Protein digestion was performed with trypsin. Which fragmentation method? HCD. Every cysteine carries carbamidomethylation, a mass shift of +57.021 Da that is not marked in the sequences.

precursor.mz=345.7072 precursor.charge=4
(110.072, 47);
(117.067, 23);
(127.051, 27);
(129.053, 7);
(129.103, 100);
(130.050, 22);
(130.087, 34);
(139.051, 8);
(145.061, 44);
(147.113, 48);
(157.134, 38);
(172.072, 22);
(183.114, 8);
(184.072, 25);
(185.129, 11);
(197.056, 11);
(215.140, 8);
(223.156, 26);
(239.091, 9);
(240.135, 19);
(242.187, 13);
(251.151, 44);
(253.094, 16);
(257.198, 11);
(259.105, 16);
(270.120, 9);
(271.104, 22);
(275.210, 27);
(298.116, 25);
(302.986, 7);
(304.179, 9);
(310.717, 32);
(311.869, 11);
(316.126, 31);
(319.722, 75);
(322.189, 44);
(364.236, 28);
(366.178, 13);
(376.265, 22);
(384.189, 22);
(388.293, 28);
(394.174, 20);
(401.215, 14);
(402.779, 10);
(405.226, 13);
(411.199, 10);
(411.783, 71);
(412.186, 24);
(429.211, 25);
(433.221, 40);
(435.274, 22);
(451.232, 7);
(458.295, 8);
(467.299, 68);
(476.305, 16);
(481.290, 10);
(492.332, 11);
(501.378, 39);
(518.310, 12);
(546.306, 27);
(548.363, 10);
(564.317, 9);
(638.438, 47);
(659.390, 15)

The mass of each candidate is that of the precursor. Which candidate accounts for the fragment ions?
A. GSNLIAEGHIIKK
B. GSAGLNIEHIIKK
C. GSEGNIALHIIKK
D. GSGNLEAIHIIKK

Option D, GSGNLEAIHIIKK. b and y ions matched to peaks: 8 for A, 7 for B, 9 for C and 12 for D.

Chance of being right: 0.99
Peak labels:
mz,ion
129.10,y1-H2O+
319.72,y5++
411.78,y7++
467.30,y8-H2O++
147.11,y1+
638.44,y5+
110.07,imm. H
251.15,int IH
322.19,int AIH
145.06,b2+
501.38,y4+
157.13,int AI-CO
130.09,y1-NH3+
316.13,b4+
388.29,y3+
364.24,int IHI
127.05,b2-H2O+
275.21,y2+
223.16,int IH-CO
298.12,b4-H2O+
429.21,b5+
184.07,b3-H2O+
412.19,b5-NH3+
117.07,a2+
376.27,y6++
172.07,int GN
435.27,int AIHI
259.11,int SGN
476.31,y8++
401.22,a5+
242.19,int IK
257.20,y2-H2O+
185.13,int AI
492.33,int HIIK
411.20,b5-H2O+
451.23,int EAIH